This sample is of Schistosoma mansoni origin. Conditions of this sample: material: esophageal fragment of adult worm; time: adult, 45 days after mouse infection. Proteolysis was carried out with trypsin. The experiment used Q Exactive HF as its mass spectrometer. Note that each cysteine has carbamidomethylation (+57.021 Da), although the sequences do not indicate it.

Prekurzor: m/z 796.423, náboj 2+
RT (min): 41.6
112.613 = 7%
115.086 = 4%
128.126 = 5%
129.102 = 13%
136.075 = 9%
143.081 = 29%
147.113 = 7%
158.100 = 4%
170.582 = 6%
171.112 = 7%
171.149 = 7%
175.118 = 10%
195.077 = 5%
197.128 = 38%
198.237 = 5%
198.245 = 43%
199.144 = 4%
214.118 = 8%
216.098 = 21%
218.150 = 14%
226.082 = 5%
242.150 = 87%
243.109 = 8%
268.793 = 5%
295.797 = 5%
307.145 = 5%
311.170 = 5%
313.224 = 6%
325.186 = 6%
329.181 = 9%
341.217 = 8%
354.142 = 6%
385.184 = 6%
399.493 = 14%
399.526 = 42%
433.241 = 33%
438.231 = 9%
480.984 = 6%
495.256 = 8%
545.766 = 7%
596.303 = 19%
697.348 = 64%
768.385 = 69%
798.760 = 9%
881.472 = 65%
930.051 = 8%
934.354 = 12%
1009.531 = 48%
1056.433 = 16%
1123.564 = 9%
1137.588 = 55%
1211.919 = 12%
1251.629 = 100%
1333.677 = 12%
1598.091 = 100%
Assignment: AAVVNGAQLATYSQAK
Match probability: 99%
Other contenders: none
Modified residues: none
Intensity explained: 64%
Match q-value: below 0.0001
Protein match: Mitochondrial 2-oxoglutarate/malate carrier protein (G4V6B1)
Species: Schistosoma mansoni
Observed mass: 1590.831 Da
Order not shown by the fragments: G6-A7, S13-Q14
Annotated peaks:
112.613 = 7% <none>
115.086 = 4% <a2>
128.126 = 5% <none>
129.102 = 13% <y1-H2O>
136.075 = 9% <immonium Y>
143.081 = 29% <b2>
147.113 = 7% <y1>
158.100 = 4% <none>
170.582 = 6% <none>
171.112 = 7% <internal AV>
171.149 = 7% <internal VV-CO>
175.118 = 10% <none>
195.077 = 5% <none>
197.128 = 38% <none>
198.237 = 5% <none>
198.245 = 43% <none>
199.144 = 4% <internal VV>
214.118 = 8% <internal VN>
216.098 = 21% <internal SQ>
218.150 = 14% <y2>
226.082 = 5% <none>
242.150 = 87% <b3>
243.109 = 8% <internal NGA>
268.793 = 5% <none>
295.797 = 5% <none>
307.145 = 5% <none>
311.170 = 5% <none>
313.224 = 6% <a4>
325.186 = 6% <none>
329.181 = 9% <y3-NH3>
341.217 = 8% <b4>
354.142 = 6% <none>
385.184 = 6% <none>
399.493 = 14% <none>
399.526 = 42% <none>
433.241 = 33% <y4>
438.231 = 9% <b5-NH3>
480.984 = 6% <none>
495.256 = 8% <b6-NH3>
545.766 = 7% <none>
596.303 = 19% <y5>
697.348 = 64% <y6>
768.385 = 69% <y7>
798.760 = 9% <none>
881.472 = 65% <y8>
930.051 = 8% <none>
934.354 = 12% <none>
1009.531 = 48% <y9>
1056.433 = 16% <none>
1123.564 = 9% <none>
1137.588 = 55% <y11>
1211.919 = 12% <none>
1251.629 = 100% <y12>
1333.677 = 12% <y13-NH3>
1598.091 = 100% <none>